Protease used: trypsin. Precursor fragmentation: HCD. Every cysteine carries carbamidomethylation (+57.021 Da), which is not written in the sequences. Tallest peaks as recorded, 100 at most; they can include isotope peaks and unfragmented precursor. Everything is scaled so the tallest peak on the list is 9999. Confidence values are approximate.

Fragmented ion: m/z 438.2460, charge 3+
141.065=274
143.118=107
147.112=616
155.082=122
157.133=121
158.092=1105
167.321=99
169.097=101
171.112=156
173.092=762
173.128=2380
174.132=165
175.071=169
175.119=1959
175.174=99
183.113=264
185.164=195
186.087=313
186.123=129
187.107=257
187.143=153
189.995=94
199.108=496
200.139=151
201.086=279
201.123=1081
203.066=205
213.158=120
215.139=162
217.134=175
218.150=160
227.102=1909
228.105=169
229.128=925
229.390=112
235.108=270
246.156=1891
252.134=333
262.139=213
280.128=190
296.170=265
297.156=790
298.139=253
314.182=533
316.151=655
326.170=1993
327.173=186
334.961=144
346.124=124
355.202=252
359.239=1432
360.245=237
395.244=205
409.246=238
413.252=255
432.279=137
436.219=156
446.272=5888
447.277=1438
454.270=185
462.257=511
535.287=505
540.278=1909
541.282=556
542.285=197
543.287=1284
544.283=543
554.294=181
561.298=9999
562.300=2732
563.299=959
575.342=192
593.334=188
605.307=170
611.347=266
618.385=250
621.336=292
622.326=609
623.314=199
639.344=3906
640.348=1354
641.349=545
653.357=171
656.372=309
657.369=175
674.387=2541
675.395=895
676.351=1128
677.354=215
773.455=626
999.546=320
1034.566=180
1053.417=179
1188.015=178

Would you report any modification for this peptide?
The answer is no.

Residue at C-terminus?
Residue: arginine (R).

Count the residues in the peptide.
12 residues long.

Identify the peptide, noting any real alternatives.
NAKPEVLDSIAR
Confidence: 99%

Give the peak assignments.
[(158.09, "a2"), (173.13, "int SI-CO"), (174.13, "int SI-CO+i"), (175.07, "int DS-CO"), (175.12, "y1"), (183.11, "int SI-H2O"), (185.16, "int VL-CO"), (186.09, "b2"), (199.11, "int PE-CO"), (200.14, "int AK"), (201.12, "int SI"), (203.07, "int DS"), (213.16, "int VL"), (227.10, "int PE"), (228.11, "int PE+i"), (229.13, "y2-NH3"), (246.16, "y2"), (296.17, "b3-H2O"), (297.16, "b3-NH3"), (298.14, "int LDS-H2O"), (314.18, "b3"), (316.15, "int LDS"), (326.17, "int PEV"), (327.17, "int PEV+i"), (359.24, "y3"), (360.25, "y3+i"), (446.27, "y4"), (447.28, "y4+i"), (540.28, "b5"), (541.28, "b5+i"), (542.29, "b5+2i"), (543.29, "y5-H2O"), (561.30, "y5"), (562.30, "y5+i"), (563.30, "y5+2i"), (611.35, "a6"), (621.34, "b6-H2O"), (639.34, "b6"), (640.35, "b6+i"), (641.35, "b6+2i"), (656.37, "y6-H2O"), (674.39, "y6"), (675.40, "y6+i"), (773.46, "y7"), (999.55, "y9")]